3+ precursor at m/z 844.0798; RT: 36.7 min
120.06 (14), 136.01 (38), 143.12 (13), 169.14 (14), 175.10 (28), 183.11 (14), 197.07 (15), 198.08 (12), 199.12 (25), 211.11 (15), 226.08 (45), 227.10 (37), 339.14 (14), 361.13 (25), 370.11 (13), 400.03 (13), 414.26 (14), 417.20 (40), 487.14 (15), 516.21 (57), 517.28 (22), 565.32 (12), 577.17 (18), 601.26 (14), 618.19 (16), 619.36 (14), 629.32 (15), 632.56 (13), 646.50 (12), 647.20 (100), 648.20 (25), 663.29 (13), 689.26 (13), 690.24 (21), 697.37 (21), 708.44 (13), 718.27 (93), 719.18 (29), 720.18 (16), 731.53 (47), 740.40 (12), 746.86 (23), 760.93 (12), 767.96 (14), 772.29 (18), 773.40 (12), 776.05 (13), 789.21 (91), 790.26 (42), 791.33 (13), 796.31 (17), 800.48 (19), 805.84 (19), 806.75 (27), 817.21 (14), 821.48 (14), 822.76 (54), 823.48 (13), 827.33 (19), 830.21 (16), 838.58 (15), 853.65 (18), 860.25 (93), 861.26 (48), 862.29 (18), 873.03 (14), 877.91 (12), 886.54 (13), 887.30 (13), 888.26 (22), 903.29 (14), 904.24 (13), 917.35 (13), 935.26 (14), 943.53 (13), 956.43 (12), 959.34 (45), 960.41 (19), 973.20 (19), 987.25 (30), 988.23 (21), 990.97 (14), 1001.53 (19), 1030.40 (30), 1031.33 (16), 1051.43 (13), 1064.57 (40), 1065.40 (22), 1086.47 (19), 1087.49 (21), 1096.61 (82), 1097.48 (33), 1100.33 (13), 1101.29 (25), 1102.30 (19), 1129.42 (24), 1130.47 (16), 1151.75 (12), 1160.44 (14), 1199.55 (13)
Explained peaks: 175.10 (y1 +R), 361.13 (y3 +VS), 577.17 (y5 +TD), 690.24 (y6 +L), 827.33 (y7 +H), 987.25 (y8 +C[Carbamidomethyl]), 1100.33 (y9 +I), 1199.55 (y10 +V), 853.65 (y14^2), 917.35 (y15^2 +Q), 990.97 (y16^2 +F), 1096.61 (y18^2 +PN), 1160.44 (y19^2 +Q), 211.11 (b2 +LP), 339.14 (b3 +Q), 697.37 (b6 +PNF), 956.43 (b8 +QM), 772.29 (b13^2), 1051.43 (b9-H2O), 183.11 (a2), 731.53 (y12^2 or y18^3), 120.06 (immonium F), 988.23 (y8+i)
What it could be:
1. LPQPNFQMLDM[Oxidation]VIC[Carbamidomethyl]HLTDVSR (almost certain, 98%)
Precursor error: -0.1 ppm
Intensity explained: 21%
Backbone bonds with an ion: 14 of 20
From protein: Rho GTPase-activating protein Graf (Graf, X2JDY8)
Protein positions: 517-537
Neutral mass: 2529.218 Da

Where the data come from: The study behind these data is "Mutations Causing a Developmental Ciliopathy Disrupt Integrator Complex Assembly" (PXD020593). The study's record names Drosophila melanogaster and Homo sapiens. Sample details: strain: S2. Proteins were cut into peptides with trypsin. The instrument in this experiment was Orbitrap Fusion. Fragment tolerance: 0.5 m/z.